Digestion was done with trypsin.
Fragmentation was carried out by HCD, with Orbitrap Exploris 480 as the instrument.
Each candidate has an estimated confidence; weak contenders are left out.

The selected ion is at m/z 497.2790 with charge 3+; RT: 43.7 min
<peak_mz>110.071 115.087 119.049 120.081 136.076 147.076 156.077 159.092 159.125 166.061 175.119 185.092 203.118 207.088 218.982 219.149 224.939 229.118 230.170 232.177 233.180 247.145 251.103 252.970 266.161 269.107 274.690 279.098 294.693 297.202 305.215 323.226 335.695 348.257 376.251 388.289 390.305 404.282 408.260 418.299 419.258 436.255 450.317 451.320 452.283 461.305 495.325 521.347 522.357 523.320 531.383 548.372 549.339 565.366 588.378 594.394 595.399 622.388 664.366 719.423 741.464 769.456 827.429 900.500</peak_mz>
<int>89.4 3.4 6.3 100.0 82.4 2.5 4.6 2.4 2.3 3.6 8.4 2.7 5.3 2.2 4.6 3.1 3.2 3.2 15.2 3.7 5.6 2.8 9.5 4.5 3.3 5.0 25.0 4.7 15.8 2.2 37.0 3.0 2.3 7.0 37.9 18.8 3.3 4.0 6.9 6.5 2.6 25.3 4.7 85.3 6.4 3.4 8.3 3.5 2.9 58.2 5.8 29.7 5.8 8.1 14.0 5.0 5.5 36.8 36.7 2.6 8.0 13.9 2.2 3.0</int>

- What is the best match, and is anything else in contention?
  (+304.21)-MLDYDPK(+304.21), probability 0.98

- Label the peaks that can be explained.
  [(451.320, "y1"), (548.372, "y2"), (274.690, "y2++"), (436.255, "b1"), (549.339, "b2"), (664.366, "b3"), (827.429, "b4"), (408.260, "a1"), (521.347, "a2"), (136.076, "immonium Y"), (305.215, "cleaved tag")]

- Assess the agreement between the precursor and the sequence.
  We calculate m/z 497.2787, so the error is +0.6 ppm.